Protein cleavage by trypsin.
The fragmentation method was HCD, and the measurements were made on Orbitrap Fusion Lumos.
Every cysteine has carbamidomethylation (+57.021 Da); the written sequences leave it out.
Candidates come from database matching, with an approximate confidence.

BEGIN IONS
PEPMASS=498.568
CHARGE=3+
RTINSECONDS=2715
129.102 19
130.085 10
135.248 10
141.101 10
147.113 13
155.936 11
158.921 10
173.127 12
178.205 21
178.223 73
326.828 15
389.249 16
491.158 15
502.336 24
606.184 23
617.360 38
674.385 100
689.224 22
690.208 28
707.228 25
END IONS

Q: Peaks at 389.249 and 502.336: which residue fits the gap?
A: Gap 113.087: leucine or isoleucine (L/I), residue mass 113.084.

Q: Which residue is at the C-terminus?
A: K, that is, lysine.

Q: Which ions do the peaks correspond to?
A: 147.113 y1, 389.249 y2, 502.336 y3, 617.360 y4, 674.385 y5, 491.158 b4, 606.184 b5, 707.228 b6, 129.102 y1-H2O, 130.085 y1-NH3, 689.224 b6-H2O, 690.208 b6-NH3

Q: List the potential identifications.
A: CNTDDTIGDLK[+114.0429]K 99%

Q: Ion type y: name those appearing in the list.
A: y1, y2, y3, y4 and y5.